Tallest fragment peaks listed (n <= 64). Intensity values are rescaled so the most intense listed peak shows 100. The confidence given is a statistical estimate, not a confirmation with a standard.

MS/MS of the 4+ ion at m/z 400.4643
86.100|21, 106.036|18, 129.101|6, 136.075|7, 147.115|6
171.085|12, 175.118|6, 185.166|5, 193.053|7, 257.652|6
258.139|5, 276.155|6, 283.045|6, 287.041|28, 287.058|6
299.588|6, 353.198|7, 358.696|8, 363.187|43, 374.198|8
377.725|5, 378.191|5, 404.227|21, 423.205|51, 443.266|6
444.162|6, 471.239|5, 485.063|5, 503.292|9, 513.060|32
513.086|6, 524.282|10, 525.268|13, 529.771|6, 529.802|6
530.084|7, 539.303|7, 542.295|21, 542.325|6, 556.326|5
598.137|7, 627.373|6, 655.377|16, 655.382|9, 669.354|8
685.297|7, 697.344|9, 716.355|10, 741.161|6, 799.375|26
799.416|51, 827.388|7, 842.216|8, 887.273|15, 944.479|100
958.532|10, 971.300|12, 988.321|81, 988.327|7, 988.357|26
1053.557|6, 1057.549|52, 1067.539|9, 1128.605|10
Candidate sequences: {"[Carbamidomethyl]-TKSPALVEC[Carbamidomethyl]PQRR": "60%", "TK[Carbamidomethyl]SPALVEC[Carbamidomethyl]PQRR": "10%"}
Precursor neutral mass: 1597.828 Da
Explained peaks for the first candidate: 175.118: y1+, 374.198: b3+, 377.725: b7++, 423.205: y6++, 524.282: b5-H2O+, 525.268: b5-NH3+, 539.303: y4-NH3+, 542.295: b5+, 556.326: y4+, 655.377: b6+, 716.355: y5+, 827.388: y6-H2O+, 944.479: y7+, 1057.549: y8+, 1128.605: y9+

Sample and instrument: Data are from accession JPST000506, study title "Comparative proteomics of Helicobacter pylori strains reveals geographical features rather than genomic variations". Experimental condition: organism: Helicobacter pylori. Proteins were digested with trypsin.